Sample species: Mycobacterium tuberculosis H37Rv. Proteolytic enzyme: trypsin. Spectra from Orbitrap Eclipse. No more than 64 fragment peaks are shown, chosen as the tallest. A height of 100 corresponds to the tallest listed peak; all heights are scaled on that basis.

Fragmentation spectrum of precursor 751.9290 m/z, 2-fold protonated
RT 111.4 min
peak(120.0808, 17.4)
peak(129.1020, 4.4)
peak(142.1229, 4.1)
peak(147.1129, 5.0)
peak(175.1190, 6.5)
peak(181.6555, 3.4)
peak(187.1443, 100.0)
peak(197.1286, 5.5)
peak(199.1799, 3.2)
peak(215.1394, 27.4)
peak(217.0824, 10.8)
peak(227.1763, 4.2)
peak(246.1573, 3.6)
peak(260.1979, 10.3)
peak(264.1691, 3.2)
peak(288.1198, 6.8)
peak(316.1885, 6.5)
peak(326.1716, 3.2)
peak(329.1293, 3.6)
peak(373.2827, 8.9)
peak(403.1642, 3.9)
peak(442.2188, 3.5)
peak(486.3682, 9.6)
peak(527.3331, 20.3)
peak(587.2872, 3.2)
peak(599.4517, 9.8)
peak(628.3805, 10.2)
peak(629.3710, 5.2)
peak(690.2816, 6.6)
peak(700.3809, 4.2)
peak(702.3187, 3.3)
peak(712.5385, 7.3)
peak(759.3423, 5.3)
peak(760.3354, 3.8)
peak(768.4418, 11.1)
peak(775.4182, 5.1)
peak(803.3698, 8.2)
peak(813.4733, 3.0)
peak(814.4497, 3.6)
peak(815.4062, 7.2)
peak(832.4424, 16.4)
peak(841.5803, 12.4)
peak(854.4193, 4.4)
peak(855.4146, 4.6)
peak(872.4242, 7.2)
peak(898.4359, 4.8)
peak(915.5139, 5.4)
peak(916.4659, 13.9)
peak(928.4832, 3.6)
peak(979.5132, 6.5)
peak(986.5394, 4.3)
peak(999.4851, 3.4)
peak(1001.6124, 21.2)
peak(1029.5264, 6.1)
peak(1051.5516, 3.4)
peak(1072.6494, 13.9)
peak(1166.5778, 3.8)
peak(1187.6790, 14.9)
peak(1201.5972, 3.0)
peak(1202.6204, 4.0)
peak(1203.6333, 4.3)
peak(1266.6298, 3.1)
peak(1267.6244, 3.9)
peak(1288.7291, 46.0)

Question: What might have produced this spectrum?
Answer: TITDAC(cam)EILLILK - 99%

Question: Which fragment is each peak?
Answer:
147.11 → y1
260.20 → y2
373.28 → y3
486.37 → y4
599.45 → y5
712.54 → y6
841.58 → y7
1001.61 → y8
1072.65 → y9
1187.68 → y10
1288.73 → y11
215.14 → b2
316.19 → b3
129.10 → y1-H2O
197.13 → b2-H2O
999.49 → b9-H2O
187.14 → a2
199.18 → int. IL-CO
217.08 → int. TD
227.18 → int. IL
288.12 → int. TDA
403.16 → int. C(cam)EI

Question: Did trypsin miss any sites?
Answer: Count: 0.

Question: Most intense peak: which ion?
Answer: It is a2 at m/z 187.1443: the first 2 residues (TI), charge 1+, minus CO.

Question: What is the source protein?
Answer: Putative acyl-[acyl-carrier-protein] desaturase DesA2 (desA2, P9WNZ5), residues 64 to 76.